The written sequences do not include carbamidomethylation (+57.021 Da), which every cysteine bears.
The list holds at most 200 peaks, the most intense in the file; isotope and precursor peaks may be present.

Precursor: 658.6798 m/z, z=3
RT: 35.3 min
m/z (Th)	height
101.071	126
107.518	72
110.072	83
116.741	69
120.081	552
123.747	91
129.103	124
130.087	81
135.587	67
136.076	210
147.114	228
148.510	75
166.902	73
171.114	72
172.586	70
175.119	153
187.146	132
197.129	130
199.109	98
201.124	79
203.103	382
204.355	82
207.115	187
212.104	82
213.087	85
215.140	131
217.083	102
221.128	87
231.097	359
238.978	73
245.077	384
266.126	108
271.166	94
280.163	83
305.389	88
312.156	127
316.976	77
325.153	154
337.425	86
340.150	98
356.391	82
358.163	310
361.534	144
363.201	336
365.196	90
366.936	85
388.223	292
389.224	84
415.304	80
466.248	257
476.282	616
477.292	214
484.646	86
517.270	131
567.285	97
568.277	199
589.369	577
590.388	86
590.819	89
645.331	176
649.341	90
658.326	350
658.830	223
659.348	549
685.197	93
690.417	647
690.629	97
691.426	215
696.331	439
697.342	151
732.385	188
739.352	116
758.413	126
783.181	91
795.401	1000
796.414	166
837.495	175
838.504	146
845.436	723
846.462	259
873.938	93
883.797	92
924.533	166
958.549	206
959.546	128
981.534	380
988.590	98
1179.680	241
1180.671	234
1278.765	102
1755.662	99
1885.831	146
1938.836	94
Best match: TEVTHQVPTGSFTLITSR
Conf.: confident
Close rivals: none
Elemental formula: C86H140N24O29 | Explained intensity: 44% | Protein: Mucin-like protein 3 (MUCL3, Q3MIW9) | Location: 388-405 | Order taken from the database: T1-E2, V3-H5, P8-T9, T16-S17
Assignments:
175.119,y1
363.201,y3
476.282,y4
589.369,y5
690.417,y6
837.495,y7
924.533,y8
981.534,y9
231.097,b2
568.277,b5
696.331,b6
795.401,b7
213.087,b2-H2O
312.156,b3-H2O
340.150,b6-NH3²⁺
203.103,a2
171.114,int PT-CO
187.146,int TL-CO
197.129,int VP
199.109,int PT
201.124,int VT
215.140,int TL
266.126,int HQ
365.196,int HQV
101.071,immonium Q
110.072,immonium H
120.081,immonium F
691.426,y6 13C
838.504,y7 13C

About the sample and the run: Organism: Homo sapiens. Enzymatic digestion was performed using trypsin. The fragments were produced by HCD.